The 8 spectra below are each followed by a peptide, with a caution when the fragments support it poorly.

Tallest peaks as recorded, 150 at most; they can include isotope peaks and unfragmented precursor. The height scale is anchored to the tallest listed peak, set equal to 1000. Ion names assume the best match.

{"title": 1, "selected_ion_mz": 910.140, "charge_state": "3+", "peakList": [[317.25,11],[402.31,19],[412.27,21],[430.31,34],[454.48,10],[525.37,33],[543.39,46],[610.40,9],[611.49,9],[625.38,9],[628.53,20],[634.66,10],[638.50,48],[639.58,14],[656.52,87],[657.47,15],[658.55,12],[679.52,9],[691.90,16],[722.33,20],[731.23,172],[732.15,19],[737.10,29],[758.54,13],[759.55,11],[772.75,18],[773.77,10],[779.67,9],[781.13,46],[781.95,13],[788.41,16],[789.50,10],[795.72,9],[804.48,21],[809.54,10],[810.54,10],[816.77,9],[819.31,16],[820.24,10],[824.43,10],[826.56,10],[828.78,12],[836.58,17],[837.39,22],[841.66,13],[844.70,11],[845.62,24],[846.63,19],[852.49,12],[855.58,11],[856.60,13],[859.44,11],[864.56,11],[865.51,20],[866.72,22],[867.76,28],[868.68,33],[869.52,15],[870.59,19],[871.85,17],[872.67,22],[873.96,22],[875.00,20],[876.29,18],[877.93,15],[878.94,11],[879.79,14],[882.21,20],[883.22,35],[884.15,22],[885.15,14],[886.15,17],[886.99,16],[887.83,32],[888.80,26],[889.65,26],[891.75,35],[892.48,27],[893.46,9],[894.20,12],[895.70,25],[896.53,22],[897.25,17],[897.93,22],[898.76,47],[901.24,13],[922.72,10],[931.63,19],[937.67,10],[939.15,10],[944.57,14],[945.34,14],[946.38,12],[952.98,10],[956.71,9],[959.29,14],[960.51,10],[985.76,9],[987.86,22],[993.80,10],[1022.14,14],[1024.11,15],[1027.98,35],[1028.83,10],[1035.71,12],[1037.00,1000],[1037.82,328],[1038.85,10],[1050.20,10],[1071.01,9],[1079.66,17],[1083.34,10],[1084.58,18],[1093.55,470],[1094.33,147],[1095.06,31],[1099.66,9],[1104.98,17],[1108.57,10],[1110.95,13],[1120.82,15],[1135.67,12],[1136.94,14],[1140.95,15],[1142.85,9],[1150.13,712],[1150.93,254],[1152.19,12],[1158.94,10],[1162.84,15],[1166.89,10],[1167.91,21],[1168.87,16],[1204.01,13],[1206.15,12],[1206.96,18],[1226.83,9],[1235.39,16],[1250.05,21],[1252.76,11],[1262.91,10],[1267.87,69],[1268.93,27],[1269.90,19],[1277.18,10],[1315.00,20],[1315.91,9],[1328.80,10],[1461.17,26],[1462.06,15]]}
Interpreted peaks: 887.83 -> y17^2+, 1037.00 -> y20^2+, 1093.55 -> y21^2+, 1150.13 -> y22^2+, 430.31 -> b5, 543.39 -> b6, 656.52 -> b7, 892.48 -> b18^2+, 412.27 -> b5-H2O, 525.37 -> b6-H2O, 638.50 -> b7-H2O, 639.58 -> b7-H2O isotope, 657.47 -> b7 isotope
Potential peptides:
- SDGGIILPTTTQTKPQ[+0.9840]SGEVVEVGEGK (55%)
- SDGGIILPTTTQTKPQSGEVVEVGEGK picked at isotope +1 (20%)
- SDGGIILPTTTQ[+0.9840]TKPQSGEVVEVGEGK (5%)

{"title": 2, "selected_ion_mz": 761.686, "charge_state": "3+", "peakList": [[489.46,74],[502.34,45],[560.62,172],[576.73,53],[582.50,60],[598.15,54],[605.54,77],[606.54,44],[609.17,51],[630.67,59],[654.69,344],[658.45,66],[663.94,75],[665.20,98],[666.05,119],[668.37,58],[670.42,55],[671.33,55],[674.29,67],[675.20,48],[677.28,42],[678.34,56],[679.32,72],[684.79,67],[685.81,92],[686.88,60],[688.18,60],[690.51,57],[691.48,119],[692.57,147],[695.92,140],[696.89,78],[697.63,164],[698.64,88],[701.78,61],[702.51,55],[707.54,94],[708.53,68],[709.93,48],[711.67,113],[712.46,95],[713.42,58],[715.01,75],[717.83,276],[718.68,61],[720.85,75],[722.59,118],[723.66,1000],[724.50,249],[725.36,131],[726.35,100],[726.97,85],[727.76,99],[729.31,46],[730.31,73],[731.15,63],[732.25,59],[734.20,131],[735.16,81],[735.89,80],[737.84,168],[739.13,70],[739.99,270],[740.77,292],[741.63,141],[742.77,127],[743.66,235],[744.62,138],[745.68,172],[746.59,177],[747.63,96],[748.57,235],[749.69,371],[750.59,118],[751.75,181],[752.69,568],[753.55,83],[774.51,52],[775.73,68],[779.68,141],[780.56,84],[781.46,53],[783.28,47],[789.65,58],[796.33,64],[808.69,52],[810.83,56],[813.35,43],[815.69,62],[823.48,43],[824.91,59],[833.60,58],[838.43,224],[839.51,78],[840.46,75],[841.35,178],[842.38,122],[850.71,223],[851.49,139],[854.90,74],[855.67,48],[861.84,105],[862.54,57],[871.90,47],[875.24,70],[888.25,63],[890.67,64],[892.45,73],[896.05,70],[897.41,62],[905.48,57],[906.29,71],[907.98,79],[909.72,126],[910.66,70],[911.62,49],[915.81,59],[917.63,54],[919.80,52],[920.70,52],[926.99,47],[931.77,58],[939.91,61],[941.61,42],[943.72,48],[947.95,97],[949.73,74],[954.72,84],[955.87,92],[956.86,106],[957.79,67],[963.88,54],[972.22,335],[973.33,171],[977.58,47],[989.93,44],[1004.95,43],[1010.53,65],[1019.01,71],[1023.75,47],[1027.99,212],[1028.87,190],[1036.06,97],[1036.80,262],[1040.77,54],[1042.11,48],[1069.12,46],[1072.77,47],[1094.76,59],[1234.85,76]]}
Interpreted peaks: 489.46 -> y5, 560.62 -> y6, 723.66 -> y7, 838.43 -> y8, 909.72 -> y9, 1072.77 -> y10, 695.92 -> y13^2+, 746.59 -> y14^2+, 850.71 -> y16^2+, 972.22 -> y19^2+, 582.50 -> b6, 722.59 -> b14^2+, 861.84 -> b16^2+, 724.50 -> y7 isotope, 839.51 -> y8 isotope, 910.66 -> y9 isotope
Potential peptides:
- LPQGADAHTM[+15.9949]GNYADYATAAAR picked at isotope +2 (90%)
- LPQGADAHTM[+15.9949]GN[+0.9840]YADYATAAAR picked at isotope +1 (10%)
Intensity explained: 20%
Cleavages seen: 10 of 21

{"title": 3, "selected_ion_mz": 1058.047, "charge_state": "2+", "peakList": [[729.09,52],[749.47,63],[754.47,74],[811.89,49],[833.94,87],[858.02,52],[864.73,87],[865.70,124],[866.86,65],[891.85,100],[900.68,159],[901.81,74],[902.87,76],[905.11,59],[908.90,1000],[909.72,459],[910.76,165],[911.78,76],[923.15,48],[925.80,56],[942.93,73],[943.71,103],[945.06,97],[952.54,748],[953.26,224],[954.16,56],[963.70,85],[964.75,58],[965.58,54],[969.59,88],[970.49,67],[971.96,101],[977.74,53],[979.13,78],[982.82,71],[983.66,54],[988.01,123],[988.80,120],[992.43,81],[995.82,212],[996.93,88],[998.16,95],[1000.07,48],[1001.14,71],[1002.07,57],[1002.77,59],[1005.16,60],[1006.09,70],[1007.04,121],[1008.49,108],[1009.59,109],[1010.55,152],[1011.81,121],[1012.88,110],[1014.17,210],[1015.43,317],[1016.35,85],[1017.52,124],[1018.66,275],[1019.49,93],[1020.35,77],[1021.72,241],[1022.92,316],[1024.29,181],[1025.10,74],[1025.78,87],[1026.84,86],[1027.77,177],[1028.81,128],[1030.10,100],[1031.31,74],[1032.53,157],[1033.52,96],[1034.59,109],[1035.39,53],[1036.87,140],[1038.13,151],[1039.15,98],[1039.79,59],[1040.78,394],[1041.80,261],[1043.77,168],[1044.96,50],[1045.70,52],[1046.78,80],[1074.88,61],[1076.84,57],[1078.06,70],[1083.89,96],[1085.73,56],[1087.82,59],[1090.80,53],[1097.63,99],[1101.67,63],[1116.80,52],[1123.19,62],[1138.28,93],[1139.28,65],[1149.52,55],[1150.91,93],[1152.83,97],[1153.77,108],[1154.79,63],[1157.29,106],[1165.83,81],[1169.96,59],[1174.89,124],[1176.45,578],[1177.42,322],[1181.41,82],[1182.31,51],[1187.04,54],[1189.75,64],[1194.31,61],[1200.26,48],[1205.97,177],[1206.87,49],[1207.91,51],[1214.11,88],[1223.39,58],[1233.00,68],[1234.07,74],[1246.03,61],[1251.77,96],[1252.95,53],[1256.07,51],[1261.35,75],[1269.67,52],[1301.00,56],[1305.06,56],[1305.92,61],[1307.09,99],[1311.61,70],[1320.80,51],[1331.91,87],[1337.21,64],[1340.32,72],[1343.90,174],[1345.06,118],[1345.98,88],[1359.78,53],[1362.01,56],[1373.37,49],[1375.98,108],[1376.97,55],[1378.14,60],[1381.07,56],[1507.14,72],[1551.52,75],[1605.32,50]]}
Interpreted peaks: none made
Potential peptides: no reliable match

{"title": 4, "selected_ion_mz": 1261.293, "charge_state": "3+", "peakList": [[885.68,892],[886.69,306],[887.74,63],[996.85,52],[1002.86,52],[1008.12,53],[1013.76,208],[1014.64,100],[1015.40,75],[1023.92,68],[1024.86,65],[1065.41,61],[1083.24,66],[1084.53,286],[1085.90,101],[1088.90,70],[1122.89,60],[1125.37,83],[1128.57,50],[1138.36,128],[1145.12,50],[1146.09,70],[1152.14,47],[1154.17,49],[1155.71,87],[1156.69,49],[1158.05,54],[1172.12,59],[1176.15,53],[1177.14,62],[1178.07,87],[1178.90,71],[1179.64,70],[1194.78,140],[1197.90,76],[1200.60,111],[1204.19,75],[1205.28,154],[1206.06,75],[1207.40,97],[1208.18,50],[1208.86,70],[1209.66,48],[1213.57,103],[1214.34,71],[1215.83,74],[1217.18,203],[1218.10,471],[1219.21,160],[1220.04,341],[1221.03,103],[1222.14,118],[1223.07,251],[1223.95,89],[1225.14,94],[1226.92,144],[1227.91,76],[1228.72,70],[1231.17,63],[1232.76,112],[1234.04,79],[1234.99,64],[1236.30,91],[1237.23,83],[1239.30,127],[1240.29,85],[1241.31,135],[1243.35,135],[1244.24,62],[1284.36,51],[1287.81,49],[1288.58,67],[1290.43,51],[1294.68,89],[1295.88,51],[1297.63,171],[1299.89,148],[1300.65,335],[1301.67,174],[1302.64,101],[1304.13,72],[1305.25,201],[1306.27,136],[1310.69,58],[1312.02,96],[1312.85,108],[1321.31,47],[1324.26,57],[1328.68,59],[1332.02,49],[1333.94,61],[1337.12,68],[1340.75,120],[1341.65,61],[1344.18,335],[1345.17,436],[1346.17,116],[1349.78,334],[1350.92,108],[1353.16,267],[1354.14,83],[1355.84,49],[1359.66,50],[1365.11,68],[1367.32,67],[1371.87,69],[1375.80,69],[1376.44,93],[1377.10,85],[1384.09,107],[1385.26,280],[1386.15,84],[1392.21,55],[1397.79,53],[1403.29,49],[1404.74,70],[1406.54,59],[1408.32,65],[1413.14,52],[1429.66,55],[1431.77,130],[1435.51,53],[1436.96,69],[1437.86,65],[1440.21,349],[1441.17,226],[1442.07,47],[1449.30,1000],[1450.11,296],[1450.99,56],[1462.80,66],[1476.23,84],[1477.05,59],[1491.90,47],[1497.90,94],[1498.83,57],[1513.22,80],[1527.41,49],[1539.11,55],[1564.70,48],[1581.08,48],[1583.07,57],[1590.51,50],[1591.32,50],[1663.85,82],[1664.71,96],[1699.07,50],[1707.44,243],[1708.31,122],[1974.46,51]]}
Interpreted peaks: 885.68 -> y8, 1013.76 -> y9, 1197.90 -> y11, 1200.60 -> b22^2+, 1349.78 -> b25^2+, 1385.26 -> b26^2+, 1449.30 -> b27^2+, 1497.90 -> b28^2+, 1663.85 -> b31^2+, 1707.44 -> b32^2+, 1194.78 -> b11-H2O, 1376.44 -> b26-H2O^2+, 1084.53 -> y10 or y20^2+, 1236.30 -> y23^2+ or b23^2+, 1312.02 -> y12 or b12, 886.69 -> y8 isotope, 1014.64 -> y9 isotope
Potential peptides:
- TIEEAGIPHTYVSTN[+0.9840]SFAGYFLANLAQPGQFSPPR (35%)
- TIEEAGIPHTYVSTNSFAGYFLAN[+0.9840]LAQPGQFSPPR (25%)

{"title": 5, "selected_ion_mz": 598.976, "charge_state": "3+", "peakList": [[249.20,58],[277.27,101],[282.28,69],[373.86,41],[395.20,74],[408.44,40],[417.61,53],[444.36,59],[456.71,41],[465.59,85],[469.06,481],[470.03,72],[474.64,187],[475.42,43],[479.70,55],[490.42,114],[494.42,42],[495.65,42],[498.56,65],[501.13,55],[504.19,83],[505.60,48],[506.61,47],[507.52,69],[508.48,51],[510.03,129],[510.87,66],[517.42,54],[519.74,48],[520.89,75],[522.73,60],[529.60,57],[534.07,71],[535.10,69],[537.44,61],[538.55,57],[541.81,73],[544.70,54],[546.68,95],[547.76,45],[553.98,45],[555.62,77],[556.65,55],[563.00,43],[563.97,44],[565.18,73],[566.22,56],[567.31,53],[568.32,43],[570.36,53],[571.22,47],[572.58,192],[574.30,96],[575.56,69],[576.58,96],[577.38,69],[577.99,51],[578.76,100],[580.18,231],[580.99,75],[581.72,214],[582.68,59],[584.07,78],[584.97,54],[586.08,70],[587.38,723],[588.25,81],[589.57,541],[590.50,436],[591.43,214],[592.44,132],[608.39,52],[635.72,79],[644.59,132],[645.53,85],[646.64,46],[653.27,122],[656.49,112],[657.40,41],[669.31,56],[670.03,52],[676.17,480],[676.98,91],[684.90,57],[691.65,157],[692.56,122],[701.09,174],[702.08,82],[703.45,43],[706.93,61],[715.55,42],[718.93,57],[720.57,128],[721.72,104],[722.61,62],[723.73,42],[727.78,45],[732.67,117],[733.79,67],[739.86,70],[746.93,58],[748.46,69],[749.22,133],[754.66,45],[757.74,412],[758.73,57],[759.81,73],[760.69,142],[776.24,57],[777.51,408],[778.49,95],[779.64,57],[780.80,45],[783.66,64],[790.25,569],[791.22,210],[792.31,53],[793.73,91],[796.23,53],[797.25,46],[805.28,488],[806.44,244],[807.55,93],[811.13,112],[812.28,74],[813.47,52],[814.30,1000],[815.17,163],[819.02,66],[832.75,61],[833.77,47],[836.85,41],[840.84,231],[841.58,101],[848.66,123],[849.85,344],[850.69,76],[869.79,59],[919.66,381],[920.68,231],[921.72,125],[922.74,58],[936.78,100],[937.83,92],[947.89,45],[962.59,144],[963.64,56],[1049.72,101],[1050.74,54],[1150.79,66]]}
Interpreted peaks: 490.42 -> y3, 720.57 -> y5, 777.51 -> y6, 848.66 -> y7, 962.59 -> y8, 1049.72 -> y9, 701.09 -> y12^2+, 757.74 -> y13^2+, 814.30 -> y14^2+, 849.85 -> y15^2+, 282.28 -> b3, 474.64 -> b9^2+, 510.03 -> b10^2+, 811.13 -> b15^2+, 574.30 -> y4-NH3, 465.59 -> b9-H2O^2+, 644.59 -> y11^2+ or b13-H2O^2+, 778.49 -> y6 isotope, 963.64 -> y8 isotope, 1050.74 -> y9 isotope
Potential peptides:
- PAILLHTSNAGETWER (99%)
Intensity explained: 23%
Cleavages seen: 11 of 15

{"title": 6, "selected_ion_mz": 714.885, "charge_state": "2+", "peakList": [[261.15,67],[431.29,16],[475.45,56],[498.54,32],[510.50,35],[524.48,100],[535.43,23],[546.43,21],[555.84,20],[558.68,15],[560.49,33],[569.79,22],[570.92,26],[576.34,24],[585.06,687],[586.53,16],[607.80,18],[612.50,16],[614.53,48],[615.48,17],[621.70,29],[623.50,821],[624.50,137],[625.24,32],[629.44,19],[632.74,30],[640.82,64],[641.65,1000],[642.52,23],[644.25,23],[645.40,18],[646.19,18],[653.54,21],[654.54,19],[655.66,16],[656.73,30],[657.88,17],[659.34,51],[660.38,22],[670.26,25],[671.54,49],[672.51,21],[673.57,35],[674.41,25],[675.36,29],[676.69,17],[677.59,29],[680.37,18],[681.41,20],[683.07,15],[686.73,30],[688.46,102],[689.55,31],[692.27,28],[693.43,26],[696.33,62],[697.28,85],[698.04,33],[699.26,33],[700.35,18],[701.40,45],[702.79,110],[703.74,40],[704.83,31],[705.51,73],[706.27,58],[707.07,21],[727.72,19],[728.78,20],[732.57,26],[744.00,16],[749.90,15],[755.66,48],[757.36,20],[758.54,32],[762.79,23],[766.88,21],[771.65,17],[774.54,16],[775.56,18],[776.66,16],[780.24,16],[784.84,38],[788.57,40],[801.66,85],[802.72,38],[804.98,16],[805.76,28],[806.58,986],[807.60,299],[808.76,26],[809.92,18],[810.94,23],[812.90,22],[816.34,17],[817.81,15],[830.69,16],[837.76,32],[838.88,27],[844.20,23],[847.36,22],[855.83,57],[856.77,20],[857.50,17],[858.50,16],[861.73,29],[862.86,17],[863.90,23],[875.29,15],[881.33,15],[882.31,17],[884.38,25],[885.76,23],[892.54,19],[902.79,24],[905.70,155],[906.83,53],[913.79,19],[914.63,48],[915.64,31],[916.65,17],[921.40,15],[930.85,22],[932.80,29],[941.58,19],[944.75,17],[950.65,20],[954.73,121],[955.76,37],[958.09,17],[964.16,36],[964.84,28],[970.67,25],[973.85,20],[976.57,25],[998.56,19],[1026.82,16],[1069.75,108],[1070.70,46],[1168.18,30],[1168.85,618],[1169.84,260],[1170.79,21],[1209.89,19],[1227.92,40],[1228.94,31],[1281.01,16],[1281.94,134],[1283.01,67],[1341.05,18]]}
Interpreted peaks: 475.45 -> y4, 806.58 -> y7, 905.70 -> y8, 524.48 -> b5, 623.50 -> b6, 954.73 -> b9, 1069.75 -> b10, 1168.85 -> b11, 1281.94 -> b12, 788.57 -> y7-H2O, 624.50 -> b6 isotope, 906.83 -> y8 isotope, 955.76 -> b9 isotope, 1070.70 -> b10 isotope, 1169.84 -> b11 isotope, 1283.01 -> b12 isotope
Potential peptides:
- IPVDVVPSFDVLE (99%)
Intensity explained: 40%
Cleavages seen: 6 of 12

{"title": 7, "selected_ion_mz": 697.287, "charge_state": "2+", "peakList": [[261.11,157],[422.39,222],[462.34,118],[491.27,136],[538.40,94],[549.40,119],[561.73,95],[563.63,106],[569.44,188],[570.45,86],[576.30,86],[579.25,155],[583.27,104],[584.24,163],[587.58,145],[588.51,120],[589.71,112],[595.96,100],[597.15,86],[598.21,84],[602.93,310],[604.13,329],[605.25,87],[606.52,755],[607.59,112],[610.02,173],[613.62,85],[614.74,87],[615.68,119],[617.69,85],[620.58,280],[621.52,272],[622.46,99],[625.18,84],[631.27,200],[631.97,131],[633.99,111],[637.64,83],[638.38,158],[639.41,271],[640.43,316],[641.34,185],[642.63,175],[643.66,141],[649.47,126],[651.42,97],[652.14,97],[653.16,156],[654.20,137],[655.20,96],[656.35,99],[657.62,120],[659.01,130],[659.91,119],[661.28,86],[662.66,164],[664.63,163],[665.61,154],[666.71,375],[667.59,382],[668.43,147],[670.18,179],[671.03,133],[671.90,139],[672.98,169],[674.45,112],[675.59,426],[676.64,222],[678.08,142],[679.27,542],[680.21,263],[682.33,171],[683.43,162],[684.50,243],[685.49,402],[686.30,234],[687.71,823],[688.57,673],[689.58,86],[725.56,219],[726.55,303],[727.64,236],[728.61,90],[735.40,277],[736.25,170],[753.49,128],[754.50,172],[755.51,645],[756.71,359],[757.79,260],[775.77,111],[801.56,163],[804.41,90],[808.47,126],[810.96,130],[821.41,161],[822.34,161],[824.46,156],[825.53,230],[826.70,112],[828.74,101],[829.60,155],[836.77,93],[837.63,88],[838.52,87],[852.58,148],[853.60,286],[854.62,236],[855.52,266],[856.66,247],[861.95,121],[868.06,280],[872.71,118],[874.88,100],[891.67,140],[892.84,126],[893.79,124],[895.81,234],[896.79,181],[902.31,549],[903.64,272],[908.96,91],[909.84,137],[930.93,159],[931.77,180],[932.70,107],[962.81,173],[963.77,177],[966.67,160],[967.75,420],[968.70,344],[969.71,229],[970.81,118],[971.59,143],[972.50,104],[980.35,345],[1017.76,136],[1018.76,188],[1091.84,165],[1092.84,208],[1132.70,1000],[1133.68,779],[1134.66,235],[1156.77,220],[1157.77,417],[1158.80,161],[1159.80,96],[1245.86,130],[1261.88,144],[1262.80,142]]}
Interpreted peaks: 422.39 -> y4, 569.44 -> y5, 640.43 -> y6, 755.51 -> y7, 902.31 -> y8, 1132.70 -> y10, 261.11 -> b2, 491.27 -> b4, 638.38 -> b5, 824.46 -> b7, 971.59 -> b8, 687.71 -> prec-H2O^2+, 570.45 -> y5 isotope, 756.71 -> y7 isotope, 972.50 -> b8 isotope, 1133.68 -> y10 isotope
Potential peptides:
- MEDDFDAFTSSK picked at isotope +1 (99%)
Intensity explained: 19%
Cleavages seen: 6 of 11

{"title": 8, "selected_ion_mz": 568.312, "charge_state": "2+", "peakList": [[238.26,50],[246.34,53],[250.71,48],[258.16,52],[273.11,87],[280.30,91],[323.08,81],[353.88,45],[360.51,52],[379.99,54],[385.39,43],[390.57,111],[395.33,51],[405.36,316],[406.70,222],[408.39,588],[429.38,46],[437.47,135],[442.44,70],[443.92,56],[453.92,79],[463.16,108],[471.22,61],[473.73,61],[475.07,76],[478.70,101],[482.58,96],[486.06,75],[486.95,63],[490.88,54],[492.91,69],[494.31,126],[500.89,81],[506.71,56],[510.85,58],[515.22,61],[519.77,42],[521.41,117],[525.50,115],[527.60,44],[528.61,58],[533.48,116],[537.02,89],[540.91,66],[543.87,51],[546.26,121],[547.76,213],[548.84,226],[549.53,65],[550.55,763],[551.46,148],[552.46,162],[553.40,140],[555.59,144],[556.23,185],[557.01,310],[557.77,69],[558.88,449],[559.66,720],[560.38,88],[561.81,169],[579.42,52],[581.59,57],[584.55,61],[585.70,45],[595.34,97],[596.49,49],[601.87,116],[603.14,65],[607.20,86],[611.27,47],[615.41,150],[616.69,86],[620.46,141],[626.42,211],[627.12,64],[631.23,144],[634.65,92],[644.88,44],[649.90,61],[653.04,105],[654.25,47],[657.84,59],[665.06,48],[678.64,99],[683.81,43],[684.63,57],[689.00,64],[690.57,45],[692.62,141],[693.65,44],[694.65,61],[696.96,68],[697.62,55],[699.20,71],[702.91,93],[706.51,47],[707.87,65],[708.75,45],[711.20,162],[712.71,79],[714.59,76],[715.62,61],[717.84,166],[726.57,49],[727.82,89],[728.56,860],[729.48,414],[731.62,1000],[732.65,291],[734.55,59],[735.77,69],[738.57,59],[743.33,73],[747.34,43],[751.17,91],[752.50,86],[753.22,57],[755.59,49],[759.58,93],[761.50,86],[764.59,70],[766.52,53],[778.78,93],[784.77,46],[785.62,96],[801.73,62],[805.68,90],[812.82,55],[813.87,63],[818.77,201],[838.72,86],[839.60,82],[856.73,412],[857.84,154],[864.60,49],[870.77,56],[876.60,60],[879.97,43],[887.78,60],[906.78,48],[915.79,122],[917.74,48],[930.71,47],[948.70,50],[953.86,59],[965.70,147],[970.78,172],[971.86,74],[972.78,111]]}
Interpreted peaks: 280.30 -> y2, 408.39 -> y3, 521.41 -> y4, 634.65 -> y5, 731.62 -> y6, 818.77 -> y7, 965.70 -> y8, 405.36 -> b4, 615.41 -> b6, 728.56 -> b7, 856.73 -> b8, 970.78 -> b9, 838.72 -> b8-H2O, 559.66 -> prec-H2O^2+, 729.48 -> b7 isotope, 732.65 -> y6 isotope, 857.84 -> b8 isotope, 971.86 -> b9 isotope
Potential peptides:
- AVFSPLIQNF (99%)
Intensity explained: 33%
Cleavages seen: 8 of 9

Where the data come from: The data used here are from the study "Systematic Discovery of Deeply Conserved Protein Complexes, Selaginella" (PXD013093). Biological source: Selaginella moellendorffii. The digestion used trypsin. Spectra were acquired on Orbitrap Fusion Lumos. Fragment masses are of low resolution, good to about 0.5 m/z.